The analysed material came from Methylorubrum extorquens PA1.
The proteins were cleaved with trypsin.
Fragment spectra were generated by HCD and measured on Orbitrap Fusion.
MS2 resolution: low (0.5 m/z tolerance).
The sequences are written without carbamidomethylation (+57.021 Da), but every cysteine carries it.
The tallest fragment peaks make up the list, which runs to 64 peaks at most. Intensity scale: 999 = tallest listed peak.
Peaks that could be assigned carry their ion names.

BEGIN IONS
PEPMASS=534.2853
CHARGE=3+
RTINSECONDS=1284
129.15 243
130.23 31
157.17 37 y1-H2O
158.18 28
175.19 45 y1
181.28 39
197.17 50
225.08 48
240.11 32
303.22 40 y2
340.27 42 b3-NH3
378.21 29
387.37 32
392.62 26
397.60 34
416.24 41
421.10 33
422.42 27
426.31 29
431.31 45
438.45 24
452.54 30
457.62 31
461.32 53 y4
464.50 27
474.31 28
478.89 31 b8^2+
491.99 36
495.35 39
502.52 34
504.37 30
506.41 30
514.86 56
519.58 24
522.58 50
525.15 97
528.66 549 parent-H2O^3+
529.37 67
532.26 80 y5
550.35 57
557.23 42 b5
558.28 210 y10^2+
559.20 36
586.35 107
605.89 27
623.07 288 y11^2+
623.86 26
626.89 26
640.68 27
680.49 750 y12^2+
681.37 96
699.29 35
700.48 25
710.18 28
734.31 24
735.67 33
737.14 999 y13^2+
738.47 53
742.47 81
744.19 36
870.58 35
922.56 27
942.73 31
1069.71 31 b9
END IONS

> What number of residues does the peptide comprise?
It contains 14 residues.

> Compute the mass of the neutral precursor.
Multiplying (m/z − 1.00728) by 3 gives a neutral mass of 1599.834 Da.

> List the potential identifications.
KLDEARNELASAQR (99%)

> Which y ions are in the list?
y1, y2, y4, y5, y10, y11, y12 and y13.

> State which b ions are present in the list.
b5, b8 and b9.

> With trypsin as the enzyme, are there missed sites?
Cleavage did not occur after K1 and R6; the total is 2.

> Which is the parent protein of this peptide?
Chaperone protein ClpB (clpB, A0AAX3WPL2), residues 479 to 492.